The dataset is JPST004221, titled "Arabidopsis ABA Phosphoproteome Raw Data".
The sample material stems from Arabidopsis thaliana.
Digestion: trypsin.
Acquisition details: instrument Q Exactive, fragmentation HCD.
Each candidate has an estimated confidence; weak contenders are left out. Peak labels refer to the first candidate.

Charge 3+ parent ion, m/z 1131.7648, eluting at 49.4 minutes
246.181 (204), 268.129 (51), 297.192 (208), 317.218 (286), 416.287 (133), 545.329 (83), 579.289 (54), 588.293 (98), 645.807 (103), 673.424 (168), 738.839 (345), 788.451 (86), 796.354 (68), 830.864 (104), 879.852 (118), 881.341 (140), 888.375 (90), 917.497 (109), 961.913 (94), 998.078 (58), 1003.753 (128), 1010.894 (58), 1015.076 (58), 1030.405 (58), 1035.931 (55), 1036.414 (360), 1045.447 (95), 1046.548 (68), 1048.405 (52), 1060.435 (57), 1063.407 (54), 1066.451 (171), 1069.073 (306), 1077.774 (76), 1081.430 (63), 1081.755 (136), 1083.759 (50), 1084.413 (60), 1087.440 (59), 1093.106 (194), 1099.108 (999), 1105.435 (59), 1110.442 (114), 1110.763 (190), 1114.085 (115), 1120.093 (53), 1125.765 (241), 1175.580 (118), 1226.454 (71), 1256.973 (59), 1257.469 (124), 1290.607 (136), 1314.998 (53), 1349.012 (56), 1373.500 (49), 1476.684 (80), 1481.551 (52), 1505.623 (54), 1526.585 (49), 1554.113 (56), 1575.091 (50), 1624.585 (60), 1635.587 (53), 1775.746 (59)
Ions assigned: y_2 at 246.181, b_3-18 at 268.129, int(PAK) at 297.192, y_3 at 317.218, y_4 at 416.287, y_5 at 545.329, y_10-18^2 at 579.289, y_10^2 at 588.293, y_11^2 at 645.807, y_6 at 673.424, y_13^2 at 738.839, y_7 at 788.451, y_14^2 at 796.354, y_15-98^2 at 830.864, y_15^2 at 879.852, b_8 at 881.341, y_16-98^2 at 888.375, y_8 at 917.497, y_17-98^2 at 961.913, y_17^2 at 1010.894, y_27^3 at 1069.073, y_18^2 at 1084.413, precursor-98^3 at 1099.108, precursor-18^3 at 1125.765, y_10 at 1175.580, b_11 at 1226.454, y_21^2 at 1256.973, y_21^2+i at 1257.469, y_11 at 1290.607, b_12 at 1373.500, y_27-98^2 at 1554.113, b_28-98^2 at 1575.091, b_14 at 1635.587, y_16-98 at 1775.746
Likeliest peptide: STPAKNS(+79.97)DSEEM(+15.99)FDS(+79.97)DGEDEEEDKEVAVK (prob. 80%); else ST(+79.97)PAKNSDSEEM(+15.99)FDS(+79.97)DGEDEEEDKEVAVK (prob. 15%)
The fragments leave the site open.
Measured neutral mass: 3392.273 Da